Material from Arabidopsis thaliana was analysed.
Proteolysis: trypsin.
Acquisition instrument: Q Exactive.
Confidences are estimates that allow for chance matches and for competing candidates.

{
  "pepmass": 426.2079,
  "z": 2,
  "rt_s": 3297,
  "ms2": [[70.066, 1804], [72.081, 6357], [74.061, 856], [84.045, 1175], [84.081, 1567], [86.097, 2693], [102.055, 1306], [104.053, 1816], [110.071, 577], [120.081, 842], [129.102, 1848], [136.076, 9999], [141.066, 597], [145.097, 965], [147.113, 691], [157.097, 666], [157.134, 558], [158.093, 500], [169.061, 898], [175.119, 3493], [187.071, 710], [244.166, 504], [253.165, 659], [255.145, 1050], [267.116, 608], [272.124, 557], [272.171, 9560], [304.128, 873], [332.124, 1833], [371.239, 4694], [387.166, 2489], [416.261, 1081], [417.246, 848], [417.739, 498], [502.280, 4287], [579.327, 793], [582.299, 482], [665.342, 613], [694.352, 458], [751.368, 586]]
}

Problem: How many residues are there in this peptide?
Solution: A total of 7 residues.

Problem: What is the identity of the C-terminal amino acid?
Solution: R (arginine).

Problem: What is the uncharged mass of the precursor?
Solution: Neutral mass = 2 × (m/z − 1.00728) = 850.401 Da.

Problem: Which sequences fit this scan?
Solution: EGYMVPR
Confidence: high, 99%

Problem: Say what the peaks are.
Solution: 175.119 is y_1; 272.171 is y_2; 371.239 is y_3; 502.280 is y_4; 665.342 is y_5; 187.071 is b_2; 158.093 is y_1-NH3; 255.145 is y_2-NH3; 169.061 is b_2-H2O; 332.124 is b_3-H2O; 102.055 is a_1; 70.066 is imm P; 72.081 is imm V; 84.045 is imm E-H2O; 104.053 is imm M; 136.076 is imm Y

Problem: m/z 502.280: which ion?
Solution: Ion y_4 is the peak at m/z 502.280: the last 4 residues (MVPR), charge 1+.

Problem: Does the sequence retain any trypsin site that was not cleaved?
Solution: No.

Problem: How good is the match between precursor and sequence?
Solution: The mass error is +0.6 ppm, as the calculated m/z is 426.2076.

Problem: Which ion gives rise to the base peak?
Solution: The ion observed at m/z 136.076 is imm Y. It represents the immonium ion of tyrosine.